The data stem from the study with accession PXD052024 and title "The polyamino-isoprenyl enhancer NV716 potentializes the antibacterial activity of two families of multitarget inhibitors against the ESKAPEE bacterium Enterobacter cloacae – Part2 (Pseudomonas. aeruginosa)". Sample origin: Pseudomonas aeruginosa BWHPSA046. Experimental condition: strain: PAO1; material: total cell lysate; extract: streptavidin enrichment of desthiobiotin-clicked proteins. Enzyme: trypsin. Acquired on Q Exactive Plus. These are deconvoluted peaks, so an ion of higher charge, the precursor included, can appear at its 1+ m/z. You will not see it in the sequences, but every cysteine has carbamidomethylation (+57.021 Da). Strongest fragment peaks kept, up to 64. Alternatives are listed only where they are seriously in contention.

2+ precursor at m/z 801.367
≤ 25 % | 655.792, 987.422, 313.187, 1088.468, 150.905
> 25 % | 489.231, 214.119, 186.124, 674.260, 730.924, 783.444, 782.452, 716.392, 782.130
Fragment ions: 987.42 is y9 | 1088.47 is y10 +T | 214.12 is b2 +NV | 313.19 is b3 +V | 186.12 is a2
Likeliest peptide: NVVNSTTSSM(ox)M(ox)GSVR
Conf.: probable
PTMs: oxidation on M10 and oxidation on M11
Formula: C61H108N20O26S2
Share of listed intensity explained: 31%
Bond coverage: 4 of 14
Protein match: Type VI secretion system component TssM1 (tssM1, Q9I755)
Taxon: Pseudomonas aeruginosa
Precursor neutral mass: 1600.719 Da
Order not fixed by the main ion series: N1-V2, N4-S5, T7-R15